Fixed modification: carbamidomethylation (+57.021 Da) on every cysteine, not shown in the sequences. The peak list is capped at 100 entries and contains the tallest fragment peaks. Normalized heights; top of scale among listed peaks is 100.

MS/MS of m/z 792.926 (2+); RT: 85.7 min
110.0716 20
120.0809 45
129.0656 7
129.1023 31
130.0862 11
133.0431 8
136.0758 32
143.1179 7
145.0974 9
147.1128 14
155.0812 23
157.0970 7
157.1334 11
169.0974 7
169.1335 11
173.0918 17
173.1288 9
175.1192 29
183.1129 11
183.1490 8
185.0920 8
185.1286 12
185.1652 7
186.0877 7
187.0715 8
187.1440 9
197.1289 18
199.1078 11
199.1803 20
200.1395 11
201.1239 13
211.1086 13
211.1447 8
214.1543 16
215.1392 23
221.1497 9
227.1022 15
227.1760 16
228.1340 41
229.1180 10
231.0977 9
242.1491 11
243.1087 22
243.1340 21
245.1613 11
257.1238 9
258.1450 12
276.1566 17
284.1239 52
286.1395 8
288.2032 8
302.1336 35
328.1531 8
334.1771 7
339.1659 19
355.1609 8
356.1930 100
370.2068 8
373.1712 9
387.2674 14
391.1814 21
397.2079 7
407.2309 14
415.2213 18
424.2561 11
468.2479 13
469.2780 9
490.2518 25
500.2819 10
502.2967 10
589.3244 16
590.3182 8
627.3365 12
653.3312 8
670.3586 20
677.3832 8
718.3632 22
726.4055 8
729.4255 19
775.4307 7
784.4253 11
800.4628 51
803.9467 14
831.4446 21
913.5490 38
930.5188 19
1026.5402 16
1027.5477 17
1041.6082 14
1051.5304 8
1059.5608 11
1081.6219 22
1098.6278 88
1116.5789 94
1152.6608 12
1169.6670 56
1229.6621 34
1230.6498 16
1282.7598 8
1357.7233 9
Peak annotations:
- 147.1128: y1 +K
- 276.1566: y2 +E
- 391.1814: y3 +D
- 490.2518: y4 +V
- 589.3244: y5 +V
- 718.3632: y6 +E
- 831.4446: y7 +I
- 930.5188: y8 +V
- 1059.5608: y9 +E
- 1116.5789: y10 +G
- 1229.6621: y11 +I
- 1357.7233: y12 +Q
- 228.1340: b2 +LN
- 356.1930: b3 +Q
- 469.2780: b4 +I
- 129.1023: y1-H2O
- 130.0862: y1-NH3
- 258.1450: y2-H2O
- 373.1712: y3-H2O
- 670.3586: y12-H2O(2+)
- 211.1086: b2-NH3
- 339.1659: b3-NH3
- 200.1395: a2
- 784.4253: precursor-NH3(2+)
- 286.1395: internal-GEV
Proposed peptide: LNQIGEVIEVVDEK - very strong, 99%
Formula: C69H117N17O25
Bonds covered: 12 of 13
From protein: Qc-SNARE 1 (GL50803_005927, A0A644EZU0)
Position in protein: 224-237
Organism: Giardia intestinalis
Order not fixed by the main ion series: L1-N2

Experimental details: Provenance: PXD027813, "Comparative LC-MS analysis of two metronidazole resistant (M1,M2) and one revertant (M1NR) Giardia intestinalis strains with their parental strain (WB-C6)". Source organism: Giardia lamblia ATCC 50803. Sample details: material: trophozoite cells; medium: TYI-S-33; strain: WB-C6; genotype: parental, metronidazole sensitive. The digesting enzyme was trypsin. MS/MS on Q Exactive Plus, fragmentation by HCD.